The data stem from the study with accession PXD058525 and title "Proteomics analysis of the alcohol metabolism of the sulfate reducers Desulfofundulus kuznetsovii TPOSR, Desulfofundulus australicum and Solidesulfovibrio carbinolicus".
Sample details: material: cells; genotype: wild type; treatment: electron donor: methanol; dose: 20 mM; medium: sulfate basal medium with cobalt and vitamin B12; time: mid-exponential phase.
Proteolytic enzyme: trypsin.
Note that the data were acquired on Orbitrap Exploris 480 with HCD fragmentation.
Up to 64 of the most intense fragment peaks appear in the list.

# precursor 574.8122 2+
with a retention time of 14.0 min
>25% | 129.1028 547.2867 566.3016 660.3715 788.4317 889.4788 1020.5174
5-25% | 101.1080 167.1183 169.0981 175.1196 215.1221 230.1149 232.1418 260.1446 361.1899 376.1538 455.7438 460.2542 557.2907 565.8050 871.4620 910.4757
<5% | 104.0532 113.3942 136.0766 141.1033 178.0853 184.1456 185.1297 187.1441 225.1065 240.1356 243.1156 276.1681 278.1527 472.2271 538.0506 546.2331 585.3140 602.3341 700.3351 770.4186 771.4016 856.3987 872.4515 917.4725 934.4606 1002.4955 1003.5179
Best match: KMTQLSVEGR
Reliability: 99%
Other contenders: none in contention
Modified residues: none
Elemental formula: C47H85N15O16S
Calculated monoisotopic mass: 1147.6019 Da
Mass error: +6.9 ppm
Explained intensity: 68%
Protein: TolC family protein (C3Y92_01715, A0A4P6HH02)
Neutral mass: 1147.610 Da
Residues the ladder does not order: none
Peak labels: [(889.4788, "y8"), (1020.5174, "y9"), (547.2867, "y5"), (660.3715, "y6"), (788.4317, "b7"), (566.3016, "prec-NH3²⁺"), (232.1418, "y2"), (565.8050, "prec-H2O²⁺"), (260.1446, "b2"), (361.1899, "b3"), (871.4620, "y8-H2O"), (101.1080, "a1"), (175.1196, "y1"), (230.1149, "internal-TQ"), (460.2542, "y4"), (104.0532, "imm M"), (602.3341, "b5"), (243.1156, "b2-NH3"), (472.2271, "b4-NH3"), (917.4725, "b8"), (770.4186, "b7-H2O"), (872.4515, "y8-NH3"), (585.3140, "b5-NH3")]